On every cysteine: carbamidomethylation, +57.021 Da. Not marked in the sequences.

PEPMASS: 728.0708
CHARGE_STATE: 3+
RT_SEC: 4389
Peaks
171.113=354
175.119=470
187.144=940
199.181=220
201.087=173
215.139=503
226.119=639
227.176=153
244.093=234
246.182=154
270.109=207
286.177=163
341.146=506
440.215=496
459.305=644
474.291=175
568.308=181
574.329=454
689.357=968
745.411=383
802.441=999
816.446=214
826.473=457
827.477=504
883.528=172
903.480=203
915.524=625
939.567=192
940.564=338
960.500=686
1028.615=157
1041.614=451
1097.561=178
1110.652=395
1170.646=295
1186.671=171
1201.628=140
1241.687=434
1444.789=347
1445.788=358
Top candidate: GLPQDVKPGDFLLIDDGKVR - 90%
Molecular formula: C98H160N26O30
Backbone bonds with an ion: 9 of 19
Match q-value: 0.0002
Measured neutral mass: 2181.191 Da
Order taken from the database: G1-L2, P3-K7, P8-F11, G17-V19
Peaks accounted for: 802.441 [y7], 689.357 [y6], 459.305 [y4], 915.524 [y8], 341.146 [int PQD], 827.477 [y15-H2O^2], 440.215 [int PQDV], 175.119 [y1], 574.329 [y5], 1445.788 [y13 isotope], 171.113 [b2], 1444.789 [y13], 270.109 [int PGD], 568.308 [int PQDVK], 1028.615 [y9]
Likely also present: AKLILTNEVAGLGSAGDVVEVK/3 at m/z 728.42, with 246.182 [y2], 474.291 [y4], 745.411 [y7], 816.446 [y8], 883.528 [b8], 903.480 [y9], 960.500 [y10], 1110.652 [b11]

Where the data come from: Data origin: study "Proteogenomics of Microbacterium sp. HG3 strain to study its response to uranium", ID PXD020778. The sample originates from Microbacterium sp. The sample: strain: HG3. enzyme=trypsin. The measurements were made on Q Exactive HF.